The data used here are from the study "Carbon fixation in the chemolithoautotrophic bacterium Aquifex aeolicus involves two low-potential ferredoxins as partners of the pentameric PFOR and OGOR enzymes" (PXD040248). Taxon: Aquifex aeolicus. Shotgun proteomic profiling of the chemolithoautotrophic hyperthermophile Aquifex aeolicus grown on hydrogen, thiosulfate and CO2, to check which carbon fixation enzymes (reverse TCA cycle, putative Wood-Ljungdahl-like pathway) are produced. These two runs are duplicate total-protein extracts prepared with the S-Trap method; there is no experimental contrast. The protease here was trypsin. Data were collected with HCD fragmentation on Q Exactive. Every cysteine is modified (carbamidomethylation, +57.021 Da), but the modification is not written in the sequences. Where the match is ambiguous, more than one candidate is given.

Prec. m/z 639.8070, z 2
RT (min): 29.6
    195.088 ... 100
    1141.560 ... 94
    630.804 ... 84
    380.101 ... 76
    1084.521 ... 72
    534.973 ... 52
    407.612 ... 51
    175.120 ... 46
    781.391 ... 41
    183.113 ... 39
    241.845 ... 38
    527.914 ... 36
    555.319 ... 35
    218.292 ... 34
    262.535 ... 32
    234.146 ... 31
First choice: HGTTTGISAYDR
Estimated probability: 0.90
Formula: C53H83N17O20 | Monoisotopic mass: 1277.6000 Da | Backbone bonds with an ion: 4 of 11 | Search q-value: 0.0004 | Source protein: Riboflavin biosynthesis protein RibBA (ribBA, O66679) | Neutral mass: 1277.599 Da | Order not shown by the fragments: G6-D11
Identified fragments: 175.120 is y1, 195.088 is b2, 630.804 is parent-18(2+), 781.391 is y7, 1084.521 is y10, 1141.560 is y11